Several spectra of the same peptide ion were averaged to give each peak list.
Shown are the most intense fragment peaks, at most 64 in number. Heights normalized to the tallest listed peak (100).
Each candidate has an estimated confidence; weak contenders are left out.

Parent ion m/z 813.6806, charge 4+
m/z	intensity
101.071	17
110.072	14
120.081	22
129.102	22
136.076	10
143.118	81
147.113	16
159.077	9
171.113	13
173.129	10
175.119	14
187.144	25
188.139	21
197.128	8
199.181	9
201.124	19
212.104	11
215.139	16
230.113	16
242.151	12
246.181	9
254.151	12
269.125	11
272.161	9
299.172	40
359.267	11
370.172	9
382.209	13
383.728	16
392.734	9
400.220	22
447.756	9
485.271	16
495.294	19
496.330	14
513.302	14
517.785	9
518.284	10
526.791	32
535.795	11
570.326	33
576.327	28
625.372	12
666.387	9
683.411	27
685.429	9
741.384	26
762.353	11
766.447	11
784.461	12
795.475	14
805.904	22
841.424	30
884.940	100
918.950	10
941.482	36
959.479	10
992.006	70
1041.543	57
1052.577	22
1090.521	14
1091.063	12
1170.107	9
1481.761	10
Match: [+58.0055]-LQTLGLTQGTVVTISAEGEDEQKAVEHLVK (confidence 99%)
Mods: carboxymethylation on the N-terminus
Protein match: Phosphocarrier protein HPr (ptsH, P0AA04)
Protein positions: 50-79
Protein's organism: Escherichia coli
Stretches of unproven order: L1-Q8, G9-V11, G18-K23
Peak identities:
  101.071 immonium Q
  110.072 immonium H
  129.102 y1-H2O
  147.113 y1
  242.151 y6+++
  246.181 y2
  272.161 a2
  359.267 y3
  400.220 int QTLG
  496.330 y4
  625.372 y5
  666.387 b6-H2O
  741.384 y13++
  795.475 y7
  805.904 y14++
  841.424 y15++
  884.940 y16++
  941.482 y17++
  992.006 y18++
  1041.543 y19++
  1170.107 y22++
  1481.761 y13

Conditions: The analysed material came from Escherichia coli. Fragmentation type: HCD.